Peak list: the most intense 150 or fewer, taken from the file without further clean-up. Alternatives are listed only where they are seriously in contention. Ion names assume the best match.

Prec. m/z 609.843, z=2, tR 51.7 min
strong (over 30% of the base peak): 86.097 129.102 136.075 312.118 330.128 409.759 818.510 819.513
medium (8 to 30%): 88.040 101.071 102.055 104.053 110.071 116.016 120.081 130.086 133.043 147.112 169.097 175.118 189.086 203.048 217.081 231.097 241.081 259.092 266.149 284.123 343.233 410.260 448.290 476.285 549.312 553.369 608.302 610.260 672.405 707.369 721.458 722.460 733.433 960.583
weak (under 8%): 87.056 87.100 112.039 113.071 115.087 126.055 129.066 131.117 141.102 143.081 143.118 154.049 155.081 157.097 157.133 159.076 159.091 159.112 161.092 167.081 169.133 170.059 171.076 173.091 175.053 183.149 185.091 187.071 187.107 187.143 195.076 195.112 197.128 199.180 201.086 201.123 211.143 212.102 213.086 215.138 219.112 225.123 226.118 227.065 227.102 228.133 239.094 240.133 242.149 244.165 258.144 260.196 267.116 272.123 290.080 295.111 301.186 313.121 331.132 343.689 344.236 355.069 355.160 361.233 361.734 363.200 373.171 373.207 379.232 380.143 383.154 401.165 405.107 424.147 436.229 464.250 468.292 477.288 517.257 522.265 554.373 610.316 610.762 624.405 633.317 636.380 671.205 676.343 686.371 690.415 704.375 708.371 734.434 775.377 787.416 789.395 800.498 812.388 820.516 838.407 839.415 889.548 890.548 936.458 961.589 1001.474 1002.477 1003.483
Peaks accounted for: y(1) 147.112, y(3) 343.233, y(5) 553.369, y(6) 624.405, y(7) 721.458, y(7) 2+ 361.233, y(8) 818.510, y(8) 2+ 409.759, y(9) 889.548, y(10) 960.583, b(2) 259.092, b(3) 330.128, b(4) 401.165, y(1)-H2O 129.102, y(1)-NH3 130.086, b(2)-H2O 241.081, b(3)-H2O 312.118, b(4)-H2O 383.154, a(1) 102.055, a(2) 231.097, a(4) 373.171, int(AA-CO) 115.087, int(AP-CO) 141.102, int(AA) 143.081, int(AP) 169.097, int(PV-CO) 169.133, int(EA-CO) 173.091, int(PI-CO) 183.149, int(PP) 195.112, int(PV) 197.128, int(EA) 201.086, int(PI) 211.143, int(AAP) 240.133, int(APP) 266.149, int(EAA) 272.123, int(PPAP) 363.200, int(PAPI) 379.232, int(PPAPI) 476.285, immonium L/I 86.097, immonium L/I iso1 87.100, b(3)-H2O iso1 313.121, b(3) iso1 331.132, y(3) iso1 344.236, y(7) 2+ iso1 361.734, y(8) 2+ iso1 410.260, int(PPAPI) iso1 477.288, y(5) iso1 554.373, y(7) iso1 722.460, y(8) iso1 819.513, y(8) iso2 820.516, y(9) iso1 890.548, y(10) iso1 961.589
Top hit: EEAAPPAPIPVK, probability 0.99
Mods: none | Calculated monoisotopic mass: 1217.6656 Da | Source protein: Jupiter microtubule associated homolog 2 (JPT2, A0A671VQQ8) | Residues the ladder does not order: P8-I9, P10-V11

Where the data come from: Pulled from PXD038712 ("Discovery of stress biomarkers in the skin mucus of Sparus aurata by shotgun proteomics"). Origin (species): Sparus aurata. Sample conditions: material: skin mucus; treatment: hypoxia. The sample was digested using trypsin. Instrument of acquisition: Q Exactive.